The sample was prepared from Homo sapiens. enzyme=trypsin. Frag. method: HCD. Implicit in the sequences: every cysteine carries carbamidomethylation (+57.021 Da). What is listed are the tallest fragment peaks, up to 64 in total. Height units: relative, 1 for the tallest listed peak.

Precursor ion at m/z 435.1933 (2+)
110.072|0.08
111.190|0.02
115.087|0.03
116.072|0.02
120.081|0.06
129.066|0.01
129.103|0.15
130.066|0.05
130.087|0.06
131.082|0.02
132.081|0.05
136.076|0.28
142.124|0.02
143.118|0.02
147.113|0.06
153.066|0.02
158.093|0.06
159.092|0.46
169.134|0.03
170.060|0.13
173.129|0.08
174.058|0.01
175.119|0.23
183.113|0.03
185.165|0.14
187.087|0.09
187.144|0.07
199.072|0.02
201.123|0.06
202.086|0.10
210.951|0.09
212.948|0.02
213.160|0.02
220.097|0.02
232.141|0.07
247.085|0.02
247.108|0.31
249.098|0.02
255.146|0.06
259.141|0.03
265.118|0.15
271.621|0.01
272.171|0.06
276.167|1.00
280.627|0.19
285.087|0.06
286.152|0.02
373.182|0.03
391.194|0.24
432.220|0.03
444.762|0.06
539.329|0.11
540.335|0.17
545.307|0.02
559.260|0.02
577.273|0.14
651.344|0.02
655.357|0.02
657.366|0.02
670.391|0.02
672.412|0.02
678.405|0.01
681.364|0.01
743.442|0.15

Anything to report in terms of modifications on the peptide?
The answer is no.

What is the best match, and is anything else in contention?
EYWDTR, probable

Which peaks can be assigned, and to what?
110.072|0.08 unassigned
111.190|0.02 unassigned
115.087|0.03 unassigned
116.072|0.02 unassigned
120.081|0.06 unassigned
129.066|0.01 unassigned
129.103|0.15 unassigned
130.066|0.05 unassigned
130.087|0.06 unassigned
131.082|0.02 unassigned
132.081|0.05 unassigned
136.076|0.28 immonium Y
142.124|0.02 unassigned
143.118|0.02 unassigned
147.113|0.06 unassigned
153.066|0.02 unassigned
158.093|0.06 y1-17
159.092|0.46 immonium W
169.134|0.03 unassigned
170.060|0.13 unassigned
173.129|0.08 unassigned
174.058|0.01 unassigned
175.119|0.23 y1
183.113|0.03 unassigned
185.165|0.14 unassigned
187.087|0.09 unassigned
187.144|0.07 unassigned
199.072|0.02 unassigned
201.123|0.06 unassigned
202.086|0.10 unassigned
210.951|0.09 unassigned
212.948|0.02 unassigned
213.160|0.02 unassigned
220.097|0.02 unassigned
232.141|0.07 unassigned
247.085|0.02 unassigned
247.108|0.31 unassigned
249.098|0.02 unassigned
255.146|0.06 unassigned
259.141|0.03 y2-17
265.118|0.15 a2
271.621|0.01 unassigned
272.171|0.06 unassigned
276.167|1.00 y2
280.627|0.19 y4-17(2+)
285.087|0.06 unassigned
286.152|0.02 unassigned
373.182|0.03 y3-18
391.194|0.24 y3
432.220|0.03 unassigned
444.762|0.06 unassigned
539.329|0.11 unassigned
540.335|0.17 unassigned
545.307|0.02 unassigned
559.260|0.02 y4-18
577.273|0.14 y4
651.344|0.02 unassigned
655.357|0.02 unassigned
657.366|0.02 unassigned
670.391|0.02 unassigned
672.412|0.02 unassigned
678.405|0.01 unassigned
681.364|0.01 unassigned
743.442|0.15 unassigned

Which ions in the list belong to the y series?
y1, y2, y3 and y4.

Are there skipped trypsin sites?
Zero missed sites.